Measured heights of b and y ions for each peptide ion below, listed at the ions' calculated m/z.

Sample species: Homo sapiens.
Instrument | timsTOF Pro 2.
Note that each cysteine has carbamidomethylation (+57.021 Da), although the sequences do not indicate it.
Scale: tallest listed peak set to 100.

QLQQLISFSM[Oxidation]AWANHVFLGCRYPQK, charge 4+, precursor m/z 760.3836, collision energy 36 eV
498.267 100 b4
611.351 30 b5
724.435 53 b6
759.885 61 y12++
851.419 100 y6
886.433 45 b15++
888.444 75 y14++
908.441 93 y7
923.962 14 y15++
997.480 49 y16++
1021.525 93 y8
1174.569 6 b20++
1214.588 100 y20++

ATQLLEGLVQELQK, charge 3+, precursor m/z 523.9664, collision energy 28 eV
275.171 41 y2
372.716 87 y6++
388.255 47 y3
414.235 61 b4
517.298 100 y4
527.319 64 b5
645.357 54 y5
713.383 33 b7
744.425 38 y6
826.467 49 b8
914.531 24 y8

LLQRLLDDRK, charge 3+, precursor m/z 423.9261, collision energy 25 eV
303.214 26 y2
312.713 23 b5++
418.241 29 y3
458.272 30 y7++
511.335 21 b4
522.301 100 y8++
533.268 24 y4
562.333 33 b9++
578.844 28 y9++
624.419 20 b5
646.352 18 y5
759.436 16 y6
852.530 13 b7

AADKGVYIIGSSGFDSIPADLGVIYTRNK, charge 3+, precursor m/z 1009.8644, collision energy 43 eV
386.203 66 b4
542.293 90 b6
625.349 92 y11++
673.875 76 y12++
683.854 78 b14++
730.417 42 y13++
773.933 100 y14++
794.452 61 y6
818.441 83 b8
841.425 50 b17++
893.520 84 y7
931.525 52 b9
950.542 63 y8
977.007 76 y18++
988.546 49 b10
1020.523 88 y19++
1049.034 85 y20++
1063.626 24 y9
1068.036 78 b22++
1075.578 51 b11
1105.576 70 y21++
1162.118 83 y22++
1243.650 80 y23++
1321.695 46 y25++
1346.743 26 y12
1481.727 41 b15

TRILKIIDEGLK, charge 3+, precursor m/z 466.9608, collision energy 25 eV
458.279 72 y8++
484.324 72 b4
514.821 89 y9++
570.343 100 b10++
626.885 57 b11++
674.372 81 y6
787.456 62 y7
915.551 61 y8
1028.635 41 y9

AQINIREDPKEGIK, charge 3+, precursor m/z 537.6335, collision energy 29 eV
260.197 41 y2
287.682 73 y5++
313.187 47 b3
317.218 50 y3
336.208 37 y6++
427.230 31 b4
446.261 29 y4
470.746 46 b8++
574.356 10 y5
583.320 26 b10++
592.835 4 y10++
649.857 59 y11++
671.409 39 y6
676.352 15 b12++
706.399 100 y12++
770.428 36 y13++
825.458 47 b7
915.478 32 y8
940.485 44 b8
1184.663 38 y10

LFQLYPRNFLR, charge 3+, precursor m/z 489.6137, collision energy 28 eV
389.218 6 b3
401.738 25 y6++
483.269 22 y7++
539.811 31 y8++
549.314 15 y4
603.841 100 y9++
677.375 44 y10++
1032.562 46 b8

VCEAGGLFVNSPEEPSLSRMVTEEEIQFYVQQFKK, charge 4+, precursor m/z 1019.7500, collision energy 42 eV
389.149 93 b3
422.276 98 y3
460.186 57 b4
574.229 95 b6
678.393 95 y5
687.313 100 b7
834.381 58 b8
933.450 62 b9
1047.493 38 b10
1130.541 81 b21++
1134.525 55 b11
1181.064 53 b22++
1231.578 57 b12
1245.639 85 y20++

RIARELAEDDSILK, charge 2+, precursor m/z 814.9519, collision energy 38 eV
460.313 100 y4
575.340 61 y5
890.447 87 y8
939.537 79 b8
1003.531 57 y9
1054.564 38 b9
1169.591 21 b10

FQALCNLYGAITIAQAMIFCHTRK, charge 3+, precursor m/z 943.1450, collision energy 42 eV
276.134 31 b2
347.171 38 b3
404.262 34 y3
582.294 43 y9++
646.324 48 y10++
681.842 34 y11++
701.351 11 y5
845.450 27 y14++
847.413 80 b7
848.420 24 y6
909.479 46 y16++
961.504 30 y7
991.011 76 y17++
1047.553 16 y18++
1092.544 18 y8
1104.574 27 y19++
1163.581 14 y9
1184.590 100 y20++
1241.132 43 y21++
1276.650 53 y22++
1291.640 17 y10
1465.751 34 b13
1576.809 20 y13